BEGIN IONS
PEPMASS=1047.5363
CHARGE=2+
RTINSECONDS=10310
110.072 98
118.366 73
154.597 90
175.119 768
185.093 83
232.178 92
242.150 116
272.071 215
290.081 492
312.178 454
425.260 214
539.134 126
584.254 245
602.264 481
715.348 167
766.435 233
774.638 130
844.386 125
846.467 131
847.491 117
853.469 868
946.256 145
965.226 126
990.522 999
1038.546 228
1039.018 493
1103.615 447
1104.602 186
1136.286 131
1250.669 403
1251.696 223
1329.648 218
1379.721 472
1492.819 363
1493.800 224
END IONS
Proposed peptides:
* EC[Carbamidomethyl]LQALEFLHSNQVIHR (confident)
Modified residues: carbamidomethylation on C2
Calculated monoisotopic mass: 2093.0476 Da
Protein match: Serine/threonine-protein kinase PAK 1 (PAK1, Q13153)
Organism: Homo sapiens
Order taken from the database: E1-C2, Q4-A5, N12-V14
Ion assignments:
mz,ion
110.072,H immonium
175.119,y1
242.150,internal-LQ
272.071,b2-H2O
290.081,b2
312.178,y2
425.260,y3
584.254,b5-H2O
602.264,b5
715.348,b6
766.435,y6
844.386,b7
846.467,y14 2+
853.469,y7
990.522,y8
1038.546,p-H2O 2+
1039.018,p-NH3 2+
1103.615,y9
1250.669,y10
1379.721,y11
1492.819,y12

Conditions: The biological source of the sample is Homo sapiens. Conditions of this sample: strain: HEK293T; material: cells; method: Q Exactive, data-dependent MS/MS. Protease for the digest: trypsin. Fragment ions were generated by HCD.